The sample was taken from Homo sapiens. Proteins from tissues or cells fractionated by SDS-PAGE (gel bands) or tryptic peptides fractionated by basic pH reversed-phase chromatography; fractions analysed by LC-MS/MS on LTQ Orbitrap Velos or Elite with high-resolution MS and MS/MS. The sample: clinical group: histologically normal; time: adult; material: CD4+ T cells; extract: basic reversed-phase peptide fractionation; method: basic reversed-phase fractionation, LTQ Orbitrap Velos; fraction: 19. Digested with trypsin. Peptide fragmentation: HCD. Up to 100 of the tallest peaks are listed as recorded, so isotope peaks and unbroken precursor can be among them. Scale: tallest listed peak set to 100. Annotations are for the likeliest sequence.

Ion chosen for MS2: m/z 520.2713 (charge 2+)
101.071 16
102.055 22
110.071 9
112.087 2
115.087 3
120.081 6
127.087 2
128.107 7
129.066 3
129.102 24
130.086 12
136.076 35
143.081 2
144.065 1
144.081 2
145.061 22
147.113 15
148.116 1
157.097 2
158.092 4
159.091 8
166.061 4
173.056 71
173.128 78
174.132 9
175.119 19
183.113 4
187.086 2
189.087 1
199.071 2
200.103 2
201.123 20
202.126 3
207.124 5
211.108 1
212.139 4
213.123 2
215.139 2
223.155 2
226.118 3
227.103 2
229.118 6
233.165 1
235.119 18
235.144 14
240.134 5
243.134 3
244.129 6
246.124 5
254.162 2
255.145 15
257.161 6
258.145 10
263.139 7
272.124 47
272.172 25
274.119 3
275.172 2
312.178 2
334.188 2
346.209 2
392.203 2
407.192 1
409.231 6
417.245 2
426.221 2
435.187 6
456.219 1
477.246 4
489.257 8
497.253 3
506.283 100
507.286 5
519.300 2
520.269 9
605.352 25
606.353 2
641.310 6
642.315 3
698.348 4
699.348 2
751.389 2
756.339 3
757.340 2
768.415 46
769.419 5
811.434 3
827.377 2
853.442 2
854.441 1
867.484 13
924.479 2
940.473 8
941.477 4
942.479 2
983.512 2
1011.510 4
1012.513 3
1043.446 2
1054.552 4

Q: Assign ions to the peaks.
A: 175.119 y1 +R, 272.172 y2 +P, 409.231 y3 +H, 506.283 y4 +P, 605.352 y5 +V, 768.415 y6 +Y, 867.484 y7 +V, 173.056 b1 +[Carbamyl]-E, 272.124 b2 +V, 435.187 b3 +Y, 158.092 y1-17, 254.162 y2-18, 255.145 y2-17, 392.203 y3-17, 489.257 y4-17, 751.389 y6-17, 145.061 a1, 244.129 a2, 407.192 a3, 520.269 precursor^2, 207.124 internal-PH-28, 235.119 internal-PH, 235.144 internal-VY-28, 263.139 internal-VY, 334.188 internal-VPH, 497.253 internal-YVPH, 102.055 imm(E), 110.071 imm(H), 112.087 imm(R-17), 136.076 imm(Y), 507.286 y4+i, 606.353 y5+i, 769.419 y6+i

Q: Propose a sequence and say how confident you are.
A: [Carbamyl]-EVYVPHPR
Probability correct: 99%

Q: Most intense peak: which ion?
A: What appears at m/z 506.283 is y4, namely the last 4 residues (PHPR), charge 1+.

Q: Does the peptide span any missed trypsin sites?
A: The peptide contains none.

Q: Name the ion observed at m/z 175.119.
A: Peak m/z 175.119 -> y1: the last residue (R), charge 1+.

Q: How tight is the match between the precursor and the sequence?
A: A theoretical m/z of 520.2696 puts the error at +3.2 ppm.